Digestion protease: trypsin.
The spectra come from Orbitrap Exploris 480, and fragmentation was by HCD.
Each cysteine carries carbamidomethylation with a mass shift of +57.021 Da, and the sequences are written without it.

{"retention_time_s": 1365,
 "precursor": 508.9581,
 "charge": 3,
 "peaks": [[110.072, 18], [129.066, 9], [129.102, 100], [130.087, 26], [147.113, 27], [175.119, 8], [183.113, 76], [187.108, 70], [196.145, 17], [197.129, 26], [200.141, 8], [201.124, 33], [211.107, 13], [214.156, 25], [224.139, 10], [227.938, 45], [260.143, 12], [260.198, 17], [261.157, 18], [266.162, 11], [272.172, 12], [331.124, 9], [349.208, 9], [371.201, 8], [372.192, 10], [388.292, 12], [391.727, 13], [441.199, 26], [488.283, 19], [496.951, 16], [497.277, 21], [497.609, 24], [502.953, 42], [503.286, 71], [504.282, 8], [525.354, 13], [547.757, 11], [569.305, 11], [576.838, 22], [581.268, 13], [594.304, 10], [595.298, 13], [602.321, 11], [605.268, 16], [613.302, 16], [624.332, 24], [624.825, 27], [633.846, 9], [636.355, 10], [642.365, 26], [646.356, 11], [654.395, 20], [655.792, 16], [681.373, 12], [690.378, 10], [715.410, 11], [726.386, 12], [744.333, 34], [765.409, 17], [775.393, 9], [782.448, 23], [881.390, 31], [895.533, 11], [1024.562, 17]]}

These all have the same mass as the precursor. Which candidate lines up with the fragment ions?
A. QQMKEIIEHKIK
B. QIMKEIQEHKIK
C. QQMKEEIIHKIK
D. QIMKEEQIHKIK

B fits best.

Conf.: firm
Assigned peaks:
* 110.072 = imm. H
* 129.102 = y1-H2O
* 130.087 = y1-NH3
* 147.113 = y1
* 214.156 = a2
* 224.139 = b2-H2O
* 260.198 = y2
* 388.292 = y3
* 391.727 = y6^2
* 502.953 = prec-H2O^3
* 503.286 = prec-NH3^3
* 504.282 = y8-NH3^2
* 525.354 = y4
* 576.838 = y9^2
* 613.302 = b5-NH3
* 624.332 = b10-H2O^2
* 624.825 = b10-NH3^2
* 633.846 = y10-NH3^2
* 642.365 = y10^2
* 654.395 = y5
* 681.373 = b11-NH3^2
* 690.378 = y11-NH3^2
* 726.386 = b6-NH3
* 782.448 = y6
* 895.533 = y7
* 1024.562 = y8